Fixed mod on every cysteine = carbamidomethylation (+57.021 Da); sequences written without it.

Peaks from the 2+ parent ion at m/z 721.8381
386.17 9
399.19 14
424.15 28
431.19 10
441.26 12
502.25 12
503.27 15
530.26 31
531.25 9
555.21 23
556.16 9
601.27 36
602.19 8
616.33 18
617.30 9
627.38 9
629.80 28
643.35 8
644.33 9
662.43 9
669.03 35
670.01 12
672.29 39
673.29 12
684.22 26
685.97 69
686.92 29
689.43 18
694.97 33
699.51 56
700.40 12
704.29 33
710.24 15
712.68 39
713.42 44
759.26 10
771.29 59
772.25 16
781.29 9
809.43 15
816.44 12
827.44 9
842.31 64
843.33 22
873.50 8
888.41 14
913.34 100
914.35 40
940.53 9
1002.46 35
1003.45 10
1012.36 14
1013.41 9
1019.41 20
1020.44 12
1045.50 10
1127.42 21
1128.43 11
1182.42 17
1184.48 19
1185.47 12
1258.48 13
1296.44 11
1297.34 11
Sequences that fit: {"LAMDVAASEMYNK": "secure, 99%"}
Modifications: none
Chemical formula: C61H99N15O21S2
Calculated mass: 1441.6581 Da
Error: +2.4 ppm
Explained intensity: 57%
Backbone bonds with an ion: 11 of 12
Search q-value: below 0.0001
Observed mass: 1441.662 Da
Peak assignments: 913.34 -> y8 | 842.31 -> y7 | 771.29 -> y6 | 914.35 -> y8 iso1 | 712.68 -> prec-H2O^2 | 672.29 -> b7 | 601.27 -> b6 | 530.26 -> b5 | 629.80 -> y11^2 | 424.15 -> y3 | 684.22 -> y5 | 555.21 -> y4 | 843.33 -> y7 iso1 | 1127.42 -> y10 | 1019.41 -> b10 | 1182.42 -> b11 | 772.25 -> y6 iso1 | 888.41 -> b9 | 1012.36 -> y9 | 1258.48 -> y11 | 502.25 -> a5 | 1020.44 -> b10 iso1 | 673.29 -> b7 iso1 | 1297.34 -> b12 iso1 | 1128.43 -> y10 iso1 | 1296.44 -> b12 | 431.19 -> b4 | 759.26 -> b8 | 1013.41 -> y9 iso1 | 556.16 -> y4 iso1 | 644.33 -> a7 | 386.17 -> y6^2 | 531.25 -> b5 iso1 | 602.19 -> b6 iso1

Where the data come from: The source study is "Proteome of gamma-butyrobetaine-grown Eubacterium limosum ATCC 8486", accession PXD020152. Sample source (organism): Eubacterium limosum. Sample details: strain: ATCC 8486; genome: CP019962.1; material: cells; treatment: gamma-butyrobetaine as growth substrate; dose: 50 mM; medium: defined anaerobic low salt medium. Protease used: trypsin. The peptides were measured on Orbitrap Fusion. Fragment tolerance: 0.5 m/z.